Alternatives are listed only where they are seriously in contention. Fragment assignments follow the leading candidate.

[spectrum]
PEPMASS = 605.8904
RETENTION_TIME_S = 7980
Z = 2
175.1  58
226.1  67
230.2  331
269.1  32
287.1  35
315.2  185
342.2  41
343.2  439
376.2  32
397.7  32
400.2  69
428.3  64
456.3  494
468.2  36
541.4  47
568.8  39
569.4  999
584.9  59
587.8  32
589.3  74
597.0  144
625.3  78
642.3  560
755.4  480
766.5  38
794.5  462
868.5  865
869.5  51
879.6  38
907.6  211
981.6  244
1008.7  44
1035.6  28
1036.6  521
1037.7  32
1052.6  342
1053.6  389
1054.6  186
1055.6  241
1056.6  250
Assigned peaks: 569.4 b3 | 868.5 y7 | 642.3 y5 | 1036.6 b7 | 456.3 b2 | 755.4 y6 | 794.5 b5 | 343.2 b1 | 907.6 b6 | 315.2 a1 | 597.0 prec-H2O++ | 625.3 y5-NH3 | 400.2 y3-NH3 | 428.3 a2 | 175.1 y1 | 869.5 y7 isotope | 541.4 a3 | 1008.7 a7 | 879.6 a6 | 766.5 a5 | 287.1 y2-NH3 | 1037.7 b7 isotope
Proposed peptide: [TMT6plex]-LILPQLER
ID confidence: confident
Mods: a TMT 6/10/11-plex tag on the N-terminus
Molecular formula: C53[13C]4H100N13[15N]O14
Calculated monoisotopic mass: 1209.7648 Da
Error: +1.2 ppm
Explained intensity: 71%
Bonds covered: 6 of 7
From protein: DNA ligase 4 (LIG4, P49917)
Precursor neutral mass: 1209.766 Da
Residues whose order the peaks leave open: P4-Q5

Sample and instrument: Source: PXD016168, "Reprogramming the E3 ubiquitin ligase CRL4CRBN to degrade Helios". The origin of the sample is Homo sapiens. Sample conditions: run type: fraction series; strain: Jurkat; material: cells; health: T-cell acute lymphoblastic leukemia cell line; time: 4 hours; tmt channels: vehicle (DMSO) x3, ALV1 1 µM, ALV2 1 µM; fraction: 1. The protein sample was treated with trypsin for digestion. MS instrument: Orbitrap Fusion Lumos | fragmentation: CID. Fragment m/z values are accurate only to about 0.5.